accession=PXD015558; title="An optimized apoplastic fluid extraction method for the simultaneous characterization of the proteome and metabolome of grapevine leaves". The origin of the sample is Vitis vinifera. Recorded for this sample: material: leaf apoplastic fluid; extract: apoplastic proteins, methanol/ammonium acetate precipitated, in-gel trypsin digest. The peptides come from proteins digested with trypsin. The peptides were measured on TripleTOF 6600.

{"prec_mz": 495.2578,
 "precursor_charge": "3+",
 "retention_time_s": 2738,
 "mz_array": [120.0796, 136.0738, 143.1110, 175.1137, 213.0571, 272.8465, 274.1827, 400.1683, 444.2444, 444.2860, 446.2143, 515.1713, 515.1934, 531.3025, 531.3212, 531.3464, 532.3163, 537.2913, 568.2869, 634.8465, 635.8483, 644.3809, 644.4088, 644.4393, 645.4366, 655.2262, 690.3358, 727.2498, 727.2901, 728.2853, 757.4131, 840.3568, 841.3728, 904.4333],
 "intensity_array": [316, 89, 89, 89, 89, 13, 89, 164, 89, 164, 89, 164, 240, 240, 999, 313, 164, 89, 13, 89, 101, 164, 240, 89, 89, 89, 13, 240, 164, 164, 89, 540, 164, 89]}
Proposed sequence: PAC(cam)ADPDLLSGIVR (firm, 99%)
Modifications: carbamidomethylation on C3; Backbone bonds with an ion: 8 of 13; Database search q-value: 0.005; Neutral mass: 1482.752 Da; Residues the ladder does not order: P1-A4, P6-D7, G11-I12
Peaks accounted for: 175.1137 = y1, 274.1827 = y2, 400.1683 = b4, 444.2860 = y4, 515.1934 = b5, 531.3212 = y5, 532.3163 = y5 iso1, 644.4088 = y6, 727.2901 = b7, 840.3568 = b8, 841.3728 = b8 iso1